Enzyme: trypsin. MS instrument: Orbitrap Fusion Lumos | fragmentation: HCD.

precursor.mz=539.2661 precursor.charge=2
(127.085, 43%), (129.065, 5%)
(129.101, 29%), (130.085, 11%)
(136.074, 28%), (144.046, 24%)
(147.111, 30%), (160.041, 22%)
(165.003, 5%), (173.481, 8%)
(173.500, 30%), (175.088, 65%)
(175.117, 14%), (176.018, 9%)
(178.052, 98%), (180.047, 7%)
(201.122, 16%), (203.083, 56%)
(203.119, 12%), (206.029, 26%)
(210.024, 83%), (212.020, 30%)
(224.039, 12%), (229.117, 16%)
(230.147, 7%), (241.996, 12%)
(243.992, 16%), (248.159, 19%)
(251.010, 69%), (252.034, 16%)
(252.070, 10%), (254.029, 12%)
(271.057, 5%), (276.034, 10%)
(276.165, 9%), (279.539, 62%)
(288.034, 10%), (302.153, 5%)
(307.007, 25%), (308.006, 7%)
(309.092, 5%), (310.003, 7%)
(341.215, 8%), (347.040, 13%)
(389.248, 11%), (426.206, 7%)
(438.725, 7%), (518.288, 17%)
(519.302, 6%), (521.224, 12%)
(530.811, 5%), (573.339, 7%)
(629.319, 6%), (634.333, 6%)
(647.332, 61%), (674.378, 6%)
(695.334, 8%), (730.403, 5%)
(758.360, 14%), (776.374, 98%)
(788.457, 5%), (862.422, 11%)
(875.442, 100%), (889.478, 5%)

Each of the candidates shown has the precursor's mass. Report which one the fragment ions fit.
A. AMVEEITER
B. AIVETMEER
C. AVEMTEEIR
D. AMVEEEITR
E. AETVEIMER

AMVEEEITR, listed as D.

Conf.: secure, 99%
Peak assignments: 175.088 is a2; 175.117 is y1; 203.083 is b2; 276.165 is y2; 302.153 is b3; 389.248 is y3; 518.288 is y4; 629.319 is y5-18; 647.332 is y5; 758.360 is y6-18; 776.374 is y6; 875.442 is y7